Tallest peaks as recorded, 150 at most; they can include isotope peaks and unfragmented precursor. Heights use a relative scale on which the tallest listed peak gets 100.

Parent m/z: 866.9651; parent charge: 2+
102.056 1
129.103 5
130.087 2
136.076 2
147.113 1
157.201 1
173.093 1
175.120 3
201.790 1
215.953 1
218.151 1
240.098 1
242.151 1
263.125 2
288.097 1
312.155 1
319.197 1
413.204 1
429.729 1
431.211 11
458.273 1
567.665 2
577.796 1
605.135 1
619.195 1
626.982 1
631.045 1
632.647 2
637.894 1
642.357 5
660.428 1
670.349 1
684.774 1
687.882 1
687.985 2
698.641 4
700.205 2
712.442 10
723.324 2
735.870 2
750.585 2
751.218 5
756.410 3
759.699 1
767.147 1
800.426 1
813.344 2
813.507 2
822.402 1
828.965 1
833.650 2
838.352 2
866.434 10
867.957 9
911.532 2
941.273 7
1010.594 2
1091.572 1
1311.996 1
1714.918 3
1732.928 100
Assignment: KRELDAVVVTC(+57.02)E(+14.02)TAK, probability 40%
Observed mass: 1731.916 Da
Annotated peaks: E immonium (102.056), y1-H2O (129.103), y1-NH3 (130.087), y1 (147.113), y2 (218.151), y3 (319.197), b5 (642.357), y6 (723.324), y7 (822.402), b8 (911.532), b9 (1010.594), y10 (1091.572), prec (1732.928)

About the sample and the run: Sample from Trypanosoma brucei. Experimental condition: material: cells; time: bloodstream form. Peptides were generated by digestion with trypsin. Note that the instrument was Q Exactive. Where isotope peaks gave a fragment's charge, it was converted to its singly charged m/z.